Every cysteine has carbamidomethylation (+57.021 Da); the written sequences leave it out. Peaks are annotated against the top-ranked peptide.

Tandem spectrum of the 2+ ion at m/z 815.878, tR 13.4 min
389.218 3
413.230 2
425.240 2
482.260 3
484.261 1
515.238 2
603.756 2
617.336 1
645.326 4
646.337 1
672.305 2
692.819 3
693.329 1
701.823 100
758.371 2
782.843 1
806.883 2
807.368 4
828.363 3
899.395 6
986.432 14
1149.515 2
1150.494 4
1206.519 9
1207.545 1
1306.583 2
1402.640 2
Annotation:
413.230	y3
425.240	b4
482.260	b5
484.261	y4
603.756	y11(2+)
645.326	b6
692.819	y13-H2O(2+)
701.823	y13(2+)
758.371	y14(2+)
806.883	p-H2O(2+)
807.368	p-NH3(2+)
828.363	y7
899.395	y8
986.432	y9
1149.515	y10
1206.519	y11
1402.640	y13
Best candidate: DIPVGYSANDDAHTR (99%)
Mods: none | Theoretical neutral mass: 1629.7383 Da | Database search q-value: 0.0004 | Measured neutral mass: 1629.741 Da | Residues the ladder does not order: P3-V4, N9-D11, H13-R15

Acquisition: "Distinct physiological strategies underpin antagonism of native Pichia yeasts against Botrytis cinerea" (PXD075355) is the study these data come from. The study covers Pichia kudriavzevii and Pichia kluyveri. Sample details: material: cells from culture; treatment: mono-culture. Digestion protease: trypsin. For these measurements the instrument was timsTOF Pro.